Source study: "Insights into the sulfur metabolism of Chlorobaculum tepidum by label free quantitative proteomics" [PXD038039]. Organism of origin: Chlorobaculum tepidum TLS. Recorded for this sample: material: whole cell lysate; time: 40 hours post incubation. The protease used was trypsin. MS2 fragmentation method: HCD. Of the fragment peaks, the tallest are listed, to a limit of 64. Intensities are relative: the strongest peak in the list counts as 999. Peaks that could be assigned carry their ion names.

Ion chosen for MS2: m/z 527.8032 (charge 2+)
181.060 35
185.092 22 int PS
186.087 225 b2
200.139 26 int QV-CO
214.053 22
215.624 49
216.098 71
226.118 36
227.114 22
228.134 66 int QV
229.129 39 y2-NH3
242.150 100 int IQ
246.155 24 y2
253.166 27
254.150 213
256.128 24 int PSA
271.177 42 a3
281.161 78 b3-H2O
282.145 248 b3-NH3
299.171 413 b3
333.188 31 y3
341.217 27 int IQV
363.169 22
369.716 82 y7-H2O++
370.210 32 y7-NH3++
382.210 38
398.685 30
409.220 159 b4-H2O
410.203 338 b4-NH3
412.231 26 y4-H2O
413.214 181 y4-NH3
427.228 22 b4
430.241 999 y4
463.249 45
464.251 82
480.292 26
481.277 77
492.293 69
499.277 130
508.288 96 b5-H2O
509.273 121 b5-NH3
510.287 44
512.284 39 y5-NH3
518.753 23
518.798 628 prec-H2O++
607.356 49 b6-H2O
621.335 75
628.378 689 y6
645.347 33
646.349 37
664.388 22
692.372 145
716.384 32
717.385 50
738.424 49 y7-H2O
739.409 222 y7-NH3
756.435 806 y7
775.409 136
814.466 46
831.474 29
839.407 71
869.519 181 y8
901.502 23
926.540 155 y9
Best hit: QGIQVVPSAR [confident]
Molecular formula: C45H79N15O14; Theoretical neutral mass: 1053.5931 Da; Intensity explained: 78%; Cleavages seen: 7 of 9; Taxon: Chlorobaculum tepidum; Measured neutral mass: 1053.592 Da